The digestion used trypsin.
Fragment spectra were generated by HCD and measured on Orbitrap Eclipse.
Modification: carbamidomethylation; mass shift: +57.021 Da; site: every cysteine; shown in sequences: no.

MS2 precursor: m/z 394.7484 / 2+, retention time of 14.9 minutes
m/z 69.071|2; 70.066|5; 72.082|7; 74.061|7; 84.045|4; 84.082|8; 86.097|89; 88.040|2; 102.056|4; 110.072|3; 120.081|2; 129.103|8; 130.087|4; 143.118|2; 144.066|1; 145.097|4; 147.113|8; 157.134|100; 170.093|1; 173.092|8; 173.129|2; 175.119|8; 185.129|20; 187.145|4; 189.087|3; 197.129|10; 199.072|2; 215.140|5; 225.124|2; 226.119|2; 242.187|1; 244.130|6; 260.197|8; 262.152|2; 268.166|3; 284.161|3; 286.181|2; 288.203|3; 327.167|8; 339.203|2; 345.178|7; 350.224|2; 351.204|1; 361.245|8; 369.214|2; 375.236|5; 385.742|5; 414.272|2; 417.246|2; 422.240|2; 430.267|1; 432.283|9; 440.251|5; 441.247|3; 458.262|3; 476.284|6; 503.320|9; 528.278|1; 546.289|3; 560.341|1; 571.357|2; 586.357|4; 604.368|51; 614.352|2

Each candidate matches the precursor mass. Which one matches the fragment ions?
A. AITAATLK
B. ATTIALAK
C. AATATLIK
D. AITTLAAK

The answer is A, AITAATLK. Matching b and y ions: 7 for A, 3 for B, 3 for C and 5 for D.

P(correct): 99%
Ions assigned: 157.134: a2+; 86.097: L/I immonium; 604.368: y6+; 185.129: b2+; 197.129: int IT-H2O; 503.320: y5+; 432.283: y4+; 147.113: y1+; 173.092: int TA; 260.197: y2+; 84.082: K-NH3 immonium; 129.103: y1-H2O+; 361.245: y3+; 345.178: int TAAT; 74.061: T immonium; 244.130: int TAA; 385.742: p-H2O++; 215.140: int IT; 187.145: int IT-CO; 145.097: int TA-CO; 586.357: y6-H2O+; 130.087: y1-NH3+; 268.166: b3-H2O+; 226.119: int TAA-H2O; 339.203: b4-H2O+; 350.224: y7-H2O++; 414.272: y4-H2O+; 242.187: y2-H2O+